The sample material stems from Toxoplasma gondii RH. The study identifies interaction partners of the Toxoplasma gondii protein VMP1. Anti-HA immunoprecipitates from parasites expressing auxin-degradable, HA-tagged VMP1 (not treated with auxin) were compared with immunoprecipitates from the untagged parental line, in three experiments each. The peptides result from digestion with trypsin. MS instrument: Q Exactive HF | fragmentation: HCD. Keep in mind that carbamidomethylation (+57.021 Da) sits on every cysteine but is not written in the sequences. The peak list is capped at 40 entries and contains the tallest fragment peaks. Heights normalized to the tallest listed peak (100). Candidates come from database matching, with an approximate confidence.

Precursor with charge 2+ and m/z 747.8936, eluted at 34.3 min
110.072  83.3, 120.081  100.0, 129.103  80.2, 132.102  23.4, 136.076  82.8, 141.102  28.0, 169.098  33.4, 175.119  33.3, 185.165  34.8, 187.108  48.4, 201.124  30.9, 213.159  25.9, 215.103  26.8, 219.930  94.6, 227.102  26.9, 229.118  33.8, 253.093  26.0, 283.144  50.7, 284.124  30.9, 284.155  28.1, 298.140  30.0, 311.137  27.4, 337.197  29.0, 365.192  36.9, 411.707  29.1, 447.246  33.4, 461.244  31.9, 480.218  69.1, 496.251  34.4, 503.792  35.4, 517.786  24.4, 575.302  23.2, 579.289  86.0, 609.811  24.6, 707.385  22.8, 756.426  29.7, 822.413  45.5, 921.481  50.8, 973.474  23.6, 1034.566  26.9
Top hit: GAVHDVKDVLDS(+27.99)VL (confidence 90%)
Modifications: formylation on S12
Formula: C65H107N17O23
Precursor error: +0.0 ppm
Explained intensity: 37%
Bonds covered: 9 of 13
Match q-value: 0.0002
Protein's organism: Homo sapiens
Neutral mass: 1493.773 Da
Assignments: 110.072 is imm. H; 132.102 is y1; 213.159 is y2-H2O; 337.197 is a4; 365.192 is b4; 411.707 is b8++; 461.244 is b9++; 480.218 is b5; 517.786 is b10++; 575.302 is b11++; 579.289 is b6; 707.385 is b7; 822.413 is b8; 921.481 is b9; 1034.566 is b10